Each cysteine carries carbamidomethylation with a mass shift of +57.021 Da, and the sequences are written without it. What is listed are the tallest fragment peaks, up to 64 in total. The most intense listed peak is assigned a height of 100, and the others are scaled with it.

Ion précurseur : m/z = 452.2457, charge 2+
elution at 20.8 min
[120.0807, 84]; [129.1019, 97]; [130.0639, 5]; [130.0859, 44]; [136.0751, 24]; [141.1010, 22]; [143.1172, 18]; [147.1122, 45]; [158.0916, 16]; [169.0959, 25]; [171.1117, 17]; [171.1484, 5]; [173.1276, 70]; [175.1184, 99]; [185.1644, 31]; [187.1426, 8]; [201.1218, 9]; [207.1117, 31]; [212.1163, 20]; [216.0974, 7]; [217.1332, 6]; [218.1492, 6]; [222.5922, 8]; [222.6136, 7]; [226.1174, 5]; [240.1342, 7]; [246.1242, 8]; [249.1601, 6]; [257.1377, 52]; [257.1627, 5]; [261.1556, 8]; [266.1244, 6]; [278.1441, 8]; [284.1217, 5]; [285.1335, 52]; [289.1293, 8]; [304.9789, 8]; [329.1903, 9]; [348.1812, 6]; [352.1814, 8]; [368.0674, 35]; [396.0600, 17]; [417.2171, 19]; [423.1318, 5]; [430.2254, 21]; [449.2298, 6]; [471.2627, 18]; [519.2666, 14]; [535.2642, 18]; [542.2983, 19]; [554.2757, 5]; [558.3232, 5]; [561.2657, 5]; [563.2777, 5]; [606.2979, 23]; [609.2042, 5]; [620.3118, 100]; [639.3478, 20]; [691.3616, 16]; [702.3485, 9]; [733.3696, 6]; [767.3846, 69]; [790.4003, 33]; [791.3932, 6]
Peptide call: LGLGNTSNK
Conf.: 99%
Could also be: -
Mods: none | Molecular formula: C37H66N12O14 | Intensity explained: 28% | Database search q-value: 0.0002 | Source protein: HECT-type E3 ubiquitin transferase (Herc1, E9PZP8) | Location: 4164-4172 | Protein's organism: Mus musculus | Neutral mass: 902.477 Da
Marked peaks: 147.1122 -> y1, 261.1556 -> y2, 348.1812 -> y3, 449.2298 -> y4, 563.2777 -> y5, 620.3118 -> y6, 733.3696 -> y7, 790.4003 -> y8, 171.1117 -> b2, 129.1019 -> y1-H2O, 130.0859 -> y1-NH3, 143.1172 -> a2

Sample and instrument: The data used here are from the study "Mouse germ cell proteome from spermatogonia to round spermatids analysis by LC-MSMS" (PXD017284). Species of origin: Mus musculus. Recorded for this sample: material: male germ cells; fraction: fraction 4. Enzyme: trypsin. The mass spectrometer used was Q Exactive HF, with HCD as the fragmentation method.